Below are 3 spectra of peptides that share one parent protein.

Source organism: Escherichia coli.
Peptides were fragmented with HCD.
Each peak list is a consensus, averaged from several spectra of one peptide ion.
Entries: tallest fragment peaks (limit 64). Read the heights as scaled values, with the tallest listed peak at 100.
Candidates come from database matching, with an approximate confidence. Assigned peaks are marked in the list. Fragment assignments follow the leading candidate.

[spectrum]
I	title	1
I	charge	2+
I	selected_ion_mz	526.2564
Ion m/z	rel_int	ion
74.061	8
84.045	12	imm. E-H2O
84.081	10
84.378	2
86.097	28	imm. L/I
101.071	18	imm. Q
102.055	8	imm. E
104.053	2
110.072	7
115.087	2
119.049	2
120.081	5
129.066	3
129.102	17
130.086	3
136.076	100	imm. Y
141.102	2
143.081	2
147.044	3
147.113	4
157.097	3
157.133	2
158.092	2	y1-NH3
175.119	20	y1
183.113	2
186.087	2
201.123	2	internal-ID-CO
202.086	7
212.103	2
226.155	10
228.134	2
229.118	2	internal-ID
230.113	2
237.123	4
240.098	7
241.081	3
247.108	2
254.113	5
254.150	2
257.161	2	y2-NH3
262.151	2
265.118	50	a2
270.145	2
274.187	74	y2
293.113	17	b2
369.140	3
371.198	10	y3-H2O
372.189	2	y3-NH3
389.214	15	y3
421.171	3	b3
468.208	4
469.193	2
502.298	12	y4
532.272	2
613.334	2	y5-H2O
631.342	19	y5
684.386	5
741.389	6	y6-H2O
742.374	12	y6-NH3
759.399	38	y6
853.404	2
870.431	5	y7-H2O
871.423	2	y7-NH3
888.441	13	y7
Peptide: YEQEIDVR, probability 99%

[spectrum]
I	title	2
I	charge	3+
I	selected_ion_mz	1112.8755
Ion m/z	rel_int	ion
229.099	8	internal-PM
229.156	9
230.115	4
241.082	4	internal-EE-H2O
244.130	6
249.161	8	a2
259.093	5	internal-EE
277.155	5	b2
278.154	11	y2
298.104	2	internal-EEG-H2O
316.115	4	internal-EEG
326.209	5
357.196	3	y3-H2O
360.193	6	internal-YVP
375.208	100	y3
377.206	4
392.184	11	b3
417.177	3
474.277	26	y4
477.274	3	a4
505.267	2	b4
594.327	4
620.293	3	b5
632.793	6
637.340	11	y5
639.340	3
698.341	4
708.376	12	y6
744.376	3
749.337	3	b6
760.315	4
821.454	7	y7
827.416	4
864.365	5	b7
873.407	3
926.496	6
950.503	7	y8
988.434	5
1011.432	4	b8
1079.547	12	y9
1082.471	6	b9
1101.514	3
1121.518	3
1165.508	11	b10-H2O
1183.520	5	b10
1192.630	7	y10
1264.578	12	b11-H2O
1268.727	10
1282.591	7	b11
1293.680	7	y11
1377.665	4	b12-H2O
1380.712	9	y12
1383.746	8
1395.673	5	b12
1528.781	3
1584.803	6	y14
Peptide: YLDIDEDFATVLVEEGFSTLEELAYVPMK, probability 99%

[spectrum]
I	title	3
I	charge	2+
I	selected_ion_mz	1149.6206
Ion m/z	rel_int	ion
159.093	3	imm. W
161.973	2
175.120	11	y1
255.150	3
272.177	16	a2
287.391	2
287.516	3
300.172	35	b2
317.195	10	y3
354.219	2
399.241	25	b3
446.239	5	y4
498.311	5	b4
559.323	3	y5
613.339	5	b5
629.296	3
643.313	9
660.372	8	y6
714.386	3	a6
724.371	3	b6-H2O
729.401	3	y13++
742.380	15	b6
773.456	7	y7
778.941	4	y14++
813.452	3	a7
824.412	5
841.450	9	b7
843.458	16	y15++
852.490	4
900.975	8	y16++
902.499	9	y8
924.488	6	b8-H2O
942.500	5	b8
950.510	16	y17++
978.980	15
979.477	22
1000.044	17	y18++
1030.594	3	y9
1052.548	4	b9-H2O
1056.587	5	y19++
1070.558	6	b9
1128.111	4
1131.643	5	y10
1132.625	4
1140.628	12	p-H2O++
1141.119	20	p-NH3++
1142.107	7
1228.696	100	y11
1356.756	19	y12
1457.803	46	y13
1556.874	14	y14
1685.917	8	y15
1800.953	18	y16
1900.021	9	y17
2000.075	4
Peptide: WLVVDEVTQPTKEITLEAAR, probability 99%

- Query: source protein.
  Transcription termination/antitermination protein NusA (nusA, P0AFF6).

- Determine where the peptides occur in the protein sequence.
  YEQEIDVR (39-46), WLVVDEVTQPTKEITLEAAR (62-81), YLDIDEDFATVLVEEGFSTLEELAYVPMK (362-390).

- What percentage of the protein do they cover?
  They account for 57 of the protein's 495 residues (12%).